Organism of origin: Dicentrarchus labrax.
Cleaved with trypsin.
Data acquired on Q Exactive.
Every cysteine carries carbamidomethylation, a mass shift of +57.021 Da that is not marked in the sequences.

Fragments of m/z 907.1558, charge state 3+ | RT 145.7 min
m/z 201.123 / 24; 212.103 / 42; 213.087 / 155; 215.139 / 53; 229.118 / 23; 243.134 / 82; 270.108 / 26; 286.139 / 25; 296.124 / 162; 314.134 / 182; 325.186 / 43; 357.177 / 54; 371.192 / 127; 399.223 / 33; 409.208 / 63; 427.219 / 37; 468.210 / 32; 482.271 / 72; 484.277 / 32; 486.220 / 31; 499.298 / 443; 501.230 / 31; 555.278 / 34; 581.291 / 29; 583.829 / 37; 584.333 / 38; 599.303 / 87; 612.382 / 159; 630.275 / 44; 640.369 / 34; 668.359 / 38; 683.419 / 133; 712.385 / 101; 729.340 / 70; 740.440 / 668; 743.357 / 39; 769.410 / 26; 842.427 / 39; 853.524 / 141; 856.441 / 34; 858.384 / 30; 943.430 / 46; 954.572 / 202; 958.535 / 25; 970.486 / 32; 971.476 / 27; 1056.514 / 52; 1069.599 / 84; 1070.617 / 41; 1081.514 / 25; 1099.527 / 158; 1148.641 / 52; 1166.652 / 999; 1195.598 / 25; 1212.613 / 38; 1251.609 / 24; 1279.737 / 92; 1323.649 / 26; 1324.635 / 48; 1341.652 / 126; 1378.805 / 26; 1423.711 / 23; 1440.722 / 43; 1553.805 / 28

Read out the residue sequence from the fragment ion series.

Precursor (3+) at m/z 907.1558: neutral mass 2718.446 Da.

y ions, from the C-terminus, starting at water plus a proton (19.018):
y(n) 499.298: +480.280 = a gap of unknown composition
y(n) 612.382: +113.084 = L/I
y(n) 683.419: +71.037 = A
y(n) 740.440: +57.021 = G
y(n) 853.524: +113.084 = L/I
y(n) 954.572: +101.048 = T
y(n) 1069.599: +115.027 = D
y(n) 1166.652: +97.053 = P
y(n) 1279.737: +113.085 = L/I
y(n) 1378.805: +99.068 = V
Taking the last y ion from MH+ leaves 1340.65 = a gap of unknown composition

b series read N-terminus first; origin at a proton (1.007):
b2 243.134: +242.127 = tentatively E + L/I, or K + N, order unknown
b3 371.192: +128.058 = Q
b4 484.277: +113.085 = L/I
b5 599.303: +115.026 = D
b6 712.385: +113.082 = L/I
b7 769.410: +57.025 = G
b8 856.441: +87.031 = S
b9 970.486: +114.045 = N
b10 1099.527: +129.041 = E
b11 1212.613: +113.086 = L/I
b12 1341.652: +129.039 = E
b13 1440.722: +99.070 = V
b14 1553.805: +113.083 = L/I

The steps fix [gap 242.127]QLDLGSNELEVLPDTLGAL[gap 480.280], where a mass stands for residues that they leave open. Leu and Ile weigh the same, so both are written L.

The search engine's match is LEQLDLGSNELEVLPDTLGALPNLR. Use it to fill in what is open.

The gap of 242.127 is LE, calculated 242.127.
The gap of 480.280 is PNLR, calculated 480.281.
Peptide mass: 2718.444 Da (calculated).

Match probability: 99%
Assignments:
internal-LD-CO 201.123
internal-PN 212.103
internal-PD 213.087
a2+ 215.139
internal-LD 229.118
b2+ 243.134
internal-DLG 286.139
internal-PDT-H2O 296.124
internal-PDT 314.134
internal-LPN 325.186
internal-QLD 357.177
b3+ 371.192
internal-LDLG 399.223
internal-LPDT 427.219
y4-NH3+ 482.271
b4+ 484.277
internal-EQLD 486.220
y4+ 499.298
internal-PDTLGA 555.278
b5-H2O+ 581.291
y11++ 583.829
y11++ isotope 584.333
b5+ 599.303
y5+ 612.382
y12++ 640.369
y6+ 683.419
b6+ 712.385
y7+ 740.440
b7+ 769.410
y8+ 853.524
b8+ 856.441
y9+ 954.572
b9+ 970.486
y10+ 1069.599
b10-H2O+ 1081.514
b10+ 1099.527
y11-H2O+ 1148.641
y11+ 1166.652
b11+ 1212.613
y12+ 1279.737
b12-H2O+ 1323.649
b12-NH3+ 1324.635
b12+ 1341.652
y13+ 1378.805
b13+ 1440.722
b14+ 1553.805